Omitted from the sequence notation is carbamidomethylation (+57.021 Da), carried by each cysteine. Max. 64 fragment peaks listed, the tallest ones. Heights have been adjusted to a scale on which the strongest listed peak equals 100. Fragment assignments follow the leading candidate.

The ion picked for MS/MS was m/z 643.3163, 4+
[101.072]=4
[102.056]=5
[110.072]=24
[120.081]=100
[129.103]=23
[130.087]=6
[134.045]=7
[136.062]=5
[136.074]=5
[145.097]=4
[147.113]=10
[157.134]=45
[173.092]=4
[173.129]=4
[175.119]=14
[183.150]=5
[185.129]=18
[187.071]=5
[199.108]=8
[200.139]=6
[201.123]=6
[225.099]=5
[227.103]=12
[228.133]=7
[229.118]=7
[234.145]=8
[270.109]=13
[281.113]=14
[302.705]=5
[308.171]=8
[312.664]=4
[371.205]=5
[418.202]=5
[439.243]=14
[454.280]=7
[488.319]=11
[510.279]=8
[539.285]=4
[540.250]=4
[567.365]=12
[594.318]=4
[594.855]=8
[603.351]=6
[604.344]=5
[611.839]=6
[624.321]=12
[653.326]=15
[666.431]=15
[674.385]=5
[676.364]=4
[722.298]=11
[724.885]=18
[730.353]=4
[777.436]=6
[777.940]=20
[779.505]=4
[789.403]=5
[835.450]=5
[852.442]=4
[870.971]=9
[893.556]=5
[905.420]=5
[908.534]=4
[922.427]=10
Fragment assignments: {"imm Q": 101.07, "imm E": 102.06, "imm H": 110.07, "y1-H2O": 129.10, "y1-NH3": 130.09, "y1": 147.11, "y2": 234.15, "b7-H3PO4^2": 312.66, "y3": 371.21, "b8^2": 418.20, "b5-H3PO4": 439.24, "int. RPIS": 454.28, "b6-H3PO4": 510.28, "y11^2": 611.84, "b7-H3PO4": 624.32, "y12^2": 676.36, "b7": 722.30, "y13^2": 724.89, "b9-H3PO4": 852.44}
Assignment: RAAS(ph)AANLDATPEVNGRPISQHSK [90%]
Formula: C103H173N36O39P; Error: -1.5 ppm; Matched intensity: 27%; Bonds covered: 8 of 23; Species: Neurospora crassa; Precursor neutral mass: 2569.236 Da; Residues the ladder does not order: R1-N7, D9-T11, V14-Q21

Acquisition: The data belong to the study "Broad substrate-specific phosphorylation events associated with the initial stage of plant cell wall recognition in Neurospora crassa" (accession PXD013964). Sample species: Neurospora crassa. Sample conditions: strain: FGSC 2489; genotype: wild type; medium: Vogel's salts, pre-grown on 2% sucrose; treatment: glucomannodextrins; dose: 2 mM; time: 2 minute; extract: IMAC phosphopeptide enrichment. Peptides were generated by digestion with trypsin. Source instrument: Q Exactive.